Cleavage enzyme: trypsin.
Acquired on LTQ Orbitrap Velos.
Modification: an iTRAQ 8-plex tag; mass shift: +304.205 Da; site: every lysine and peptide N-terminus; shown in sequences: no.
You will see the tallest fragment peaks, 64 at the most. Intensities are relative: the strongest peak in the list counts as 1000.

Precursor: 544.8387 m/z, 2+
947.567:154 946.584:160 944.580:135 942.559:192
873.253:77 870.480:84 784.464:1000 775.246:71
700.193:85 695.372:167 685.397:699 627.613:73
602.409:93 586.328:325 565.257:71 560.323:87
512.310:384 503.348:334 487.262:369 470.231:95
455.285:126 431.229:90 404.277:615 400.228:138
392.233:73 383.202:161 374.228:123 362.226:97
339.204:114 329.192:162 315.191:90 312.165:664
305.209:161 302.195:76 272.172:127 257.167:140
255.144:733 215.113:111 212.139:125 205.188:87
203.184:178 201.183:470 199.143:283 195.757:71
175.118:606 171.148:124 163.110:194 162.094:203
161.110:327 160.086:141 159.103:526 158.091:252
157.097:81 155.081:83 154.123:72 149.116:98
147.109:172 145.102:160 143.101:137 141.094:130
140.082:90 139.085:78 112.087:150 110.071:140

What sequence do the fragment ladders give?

With m/z 544.8387 and charge 2+, the precursor has a neutral mass of 1087.663 Da.

y-ion ladder, read starting at the C-terminus, from H2O plus a proton (19.018):
y1 175.118: +156.100 = R
y2 272.172: +97.054 = P
y3 329.192: +57.020 = G
y4 400.228: +71.036 = A
y5 487.262: +87.034 = S
y6 586.328: +99.066 = V
y7 685.397: +99.069 = V
Subtracting the last y ion from MH+: 403.27 = V with the terminal +304.21

b series | from N-terminus | start H+ (1.007):
b1 404.277: +403.270 = V with the terminal +304.21
b2 503.348: +99.071 = V
b3 602.409: +99.061 = V

VVVSAGPR matches; calculated mass 1087.666 Da.

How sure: secure
Marked peaks:
* 255.144 = y2-NH3
* 685.397 = y7
* 312.165 = y3-NH3
* 404.277 = b1
* 175.118 = y1
* 487.262 = y5
* 503.348 = b2
* 586.328 = y6
* 199.143 = internal VV
* 158.091 = y1-NH3
* 329.192 = y3
* 383.202 = y4-NH3
* 305.209 = whole tag
* 112.087 = R-NH3 immonium
* 400.228 = y4
* 272.172 = y2
* 171.148 = internal VV-CO
* 470.231 = y5-NH3
* 602.409 = b3
* 155.081 = internal GP